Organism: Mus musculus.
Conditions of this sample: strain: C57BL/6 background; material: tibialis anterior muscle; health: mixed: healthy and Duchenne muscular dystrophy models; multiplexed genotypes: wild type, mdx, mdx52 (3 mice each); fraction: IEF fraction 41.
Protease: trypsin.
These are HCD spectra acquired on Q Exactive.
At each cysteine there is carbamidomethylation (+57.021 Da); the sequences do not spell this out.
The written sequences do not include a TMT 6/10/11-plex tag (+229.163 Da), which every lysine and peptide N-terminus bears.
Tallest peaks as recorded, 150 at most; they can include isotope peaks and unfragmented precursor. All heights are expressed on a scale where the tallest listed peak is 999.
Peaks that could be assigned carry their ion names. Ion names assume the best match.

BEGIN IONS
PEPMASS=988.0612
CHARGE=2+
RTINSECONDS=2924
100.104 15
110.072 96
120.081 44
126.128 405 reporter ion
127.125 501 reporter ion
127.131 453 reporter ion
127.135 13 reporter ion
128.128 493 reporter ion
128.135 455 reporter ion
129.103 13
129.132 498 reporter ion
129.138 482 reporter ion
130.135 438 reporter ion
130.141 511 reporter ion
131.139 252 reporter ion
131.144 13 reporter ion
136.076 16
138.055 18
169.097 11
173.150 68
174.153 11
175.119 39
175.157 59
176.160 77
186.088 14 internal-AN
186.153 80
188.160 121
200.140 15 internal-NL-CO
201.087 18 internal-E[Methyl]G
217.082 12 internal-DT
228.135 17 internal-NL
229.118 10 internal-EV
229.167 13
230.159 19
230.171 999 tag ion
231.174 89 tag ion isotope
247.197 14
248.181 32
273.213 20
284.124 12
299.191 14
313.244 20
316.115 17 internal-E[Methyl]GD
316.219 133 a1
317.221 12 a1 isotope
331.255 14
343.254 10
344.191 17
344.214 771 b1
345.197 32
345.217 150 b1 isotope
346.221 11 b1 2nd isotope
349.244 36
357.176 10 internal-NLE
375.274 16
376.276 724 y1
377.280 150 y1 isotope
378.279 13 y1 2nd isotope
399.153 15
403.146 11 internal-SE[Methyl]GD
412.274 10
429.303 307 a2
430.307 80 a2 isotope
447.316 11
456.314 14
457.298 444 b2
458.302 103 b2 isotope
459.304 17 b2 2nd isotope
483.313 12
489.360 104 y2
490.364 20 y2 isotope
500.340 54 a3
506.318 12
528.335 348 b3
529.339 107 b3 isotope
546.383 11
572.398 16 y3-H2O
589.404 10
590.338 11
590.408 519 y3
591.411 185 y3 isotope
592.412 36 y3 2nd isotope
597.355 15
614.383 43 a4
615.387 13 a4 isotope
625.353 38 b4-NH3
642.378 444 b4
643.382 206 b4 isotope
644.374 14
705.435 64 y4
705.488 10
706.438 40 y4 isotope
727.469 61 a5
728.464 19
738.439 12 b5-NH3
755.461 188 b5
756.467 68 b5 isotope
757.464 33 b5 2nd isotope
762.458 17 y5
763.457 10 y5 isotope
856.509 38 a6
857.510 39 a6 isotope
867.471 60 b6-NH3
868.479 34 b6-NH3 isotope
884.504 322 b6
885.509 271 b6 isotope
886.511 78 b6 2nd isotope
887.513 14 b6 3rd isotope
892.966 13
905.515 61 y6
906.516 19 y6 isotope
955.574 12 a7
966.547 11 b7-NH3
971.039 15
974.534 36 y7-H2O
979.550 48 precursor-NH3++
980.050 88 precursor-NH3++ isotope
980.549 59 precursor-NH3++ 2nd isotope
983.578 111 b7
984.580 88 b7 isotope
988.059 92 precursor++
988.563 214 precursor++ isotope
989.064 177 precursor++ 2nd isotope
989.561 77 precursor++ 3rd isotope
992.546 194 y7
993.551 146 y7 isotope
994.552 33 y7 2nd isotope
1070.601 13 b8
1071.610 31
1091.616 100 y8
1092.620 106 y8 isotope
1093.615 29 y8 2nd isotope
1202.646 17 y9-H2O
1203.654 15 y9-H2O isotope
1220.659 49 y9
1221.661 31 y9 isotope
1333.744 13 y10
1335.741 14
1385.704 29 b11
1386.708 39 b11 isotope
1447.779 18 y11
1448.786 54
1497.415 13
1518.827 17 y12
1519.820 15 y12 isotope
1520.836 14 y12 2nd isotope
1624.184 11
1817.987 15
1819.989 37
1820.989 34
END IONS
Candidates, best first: {"NLANLEVSE[Methyl]GDTIK": "90%"}
Mods: methylation on E9
Theoretical neutral mass: 1974.1039 Da
Precursor error: +2.0 ppm
Protein: Titin (Ttn, A2ASS6)
Protein positions: 14257-14270
Organism: Mus musculus
Measured neutral mass: 1974.108 Da